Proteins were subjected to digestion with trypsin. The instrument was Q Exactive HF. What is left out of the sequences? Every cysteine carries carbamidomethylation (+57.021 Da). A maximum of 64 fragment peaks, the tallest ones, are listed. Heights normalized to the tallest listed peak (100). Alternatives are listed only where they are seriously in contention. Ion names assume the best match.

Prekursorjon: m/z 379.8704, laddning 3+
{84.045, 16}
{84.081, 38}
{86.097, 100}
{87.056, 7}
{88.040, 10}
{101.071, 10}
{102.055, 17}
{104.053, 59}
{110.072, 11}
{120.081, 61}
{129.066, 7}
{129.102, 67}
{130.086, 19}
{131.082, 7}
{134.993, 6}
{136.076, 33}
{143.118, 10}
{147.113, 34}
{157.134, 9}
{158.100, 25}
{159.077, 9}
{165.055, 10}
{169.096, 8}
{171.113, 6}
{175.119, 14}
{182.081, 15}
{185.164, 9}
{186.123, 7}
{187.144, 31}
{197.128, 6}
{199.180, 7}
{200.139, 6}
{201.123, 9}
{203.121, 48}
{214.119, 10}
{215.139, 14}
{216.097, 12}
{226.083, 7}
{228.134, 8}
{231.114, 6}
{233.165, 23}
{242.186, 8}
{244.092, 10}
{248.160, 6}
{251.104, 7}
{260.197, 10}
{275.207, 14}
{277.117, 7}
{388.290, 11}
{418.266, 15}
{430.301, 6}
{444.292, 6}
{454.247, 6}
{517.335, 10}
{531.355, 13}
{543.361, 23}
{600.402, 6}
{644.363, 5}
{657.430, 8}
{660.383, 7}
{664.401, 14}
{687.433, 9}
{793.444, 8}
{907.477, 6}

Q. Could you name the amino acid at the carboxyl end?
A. K, that is, lysine.

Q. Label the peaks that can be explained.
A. 86.097 is immonium L/I, 129.102 is y1-H2O, 120.081 is immonium F, 104.053 is immonium M, 203.121 is a2, 84.081 is immonium K-NH3, 147.113 is y1, 130.086 is y1-NH3, 102.055 is immonium E, 84.045 is immonium E-H2O, 275.207 is y2, 664.401 is y5, 388.290 is y3, 517.335 is y4, 793.444 is y6, 87.056 is immonium N, 231.114 is b2, 454.247 is y7++

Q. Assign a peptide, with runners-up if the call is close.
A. {"MVNEFEIKK": "very strong, 99%"}

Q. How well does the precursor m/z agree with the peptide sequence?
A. Calculated m/z: 379.8706; error: -0.5 ppm.

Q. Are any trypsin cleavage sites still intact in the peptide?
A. Count: 1. Location: after K8.